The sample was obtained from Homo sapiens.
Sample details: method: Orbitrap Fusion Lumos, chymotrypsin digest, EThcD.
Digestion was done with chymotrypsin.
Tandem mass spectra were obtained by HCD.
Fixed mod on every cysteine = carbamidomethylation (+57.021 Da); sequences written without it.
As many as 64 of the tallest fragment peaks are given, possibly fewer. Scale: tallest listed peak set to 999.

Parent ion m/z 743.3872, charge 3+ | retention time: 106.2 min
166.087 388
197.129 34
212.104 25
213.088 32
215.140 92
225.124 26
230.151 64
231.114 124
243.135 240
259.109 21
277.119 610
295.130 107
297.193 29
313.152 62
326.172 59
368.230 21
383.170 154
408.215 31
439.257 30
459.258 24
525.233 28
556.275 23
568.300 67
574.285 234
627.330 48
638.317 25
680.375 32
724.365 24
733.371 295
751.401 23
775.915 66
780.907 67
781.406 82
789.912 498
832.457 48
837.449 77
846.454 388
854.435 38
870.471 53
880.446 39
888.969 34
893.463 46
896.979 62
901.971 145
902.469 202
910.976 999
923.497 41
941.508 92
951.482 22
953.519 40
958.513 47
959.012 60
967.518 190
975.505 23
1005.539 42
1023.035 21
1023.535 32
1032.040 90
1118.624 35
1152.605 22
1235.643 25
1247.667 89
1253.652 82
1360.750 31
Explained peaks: 910.976 is b17(2+); 277.119 is y2-18; 789.912 is b15(2+); 846.454 is b16(2+); 166.087 is y1; 733.371 is b14(2+); 243.135 is int. LE; 574.285 is b5; 902.469 is b17-17(2+); 967.518 is b18(2+); 901.971 is b17-18(2+); 295.130 is y2; 215.140 is int. LE-28; 941.508 is b9; 1032.040 is b19(2+); 781.406 is b15-17(2+); 1253.652 is b12; 837.449 is b16-18(2+); 568.300 is int. PDILE; 780.907 is b15-18(2+); 230.151 is b2; 313.152 is int. PNT; 959.012 is b18-17(2+); 326.172 is int. PDI; 870.471 is b8; 627.330 is b12(2+); 958.513 is b18-18(2+); 923.497 is b9-18; 1023.535 is b19-17(2+); 213.088 is int. DP; 408.215 is y3; 439.257 is int. PDIL; 297.193 is int. PAK; 525.233 is int. PNTPD; 225.124 is int. LE-18; 638.317 is int. PNTPDI; 1235.643 is b12-18; 212.104 is int. PN; 724.365 is b7-18; 459.258 is b4; 556.275 is b5-18; 975.505 is y8; 1152.605 is b11; 1023.035 is b19-18(2+); 368.230 is int. PAKA
Peptide: TKTQDPAKAPNTPDILEIEF
ID confidence: 99%
Elemental formula: C99H158N24O34
Matched intensity: 86%
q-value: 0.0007
Protein's organism: Homo sapiens
Stretches of unproven order: T1-K2, T3-Q4, P6-K8, P10-N11, P13-D14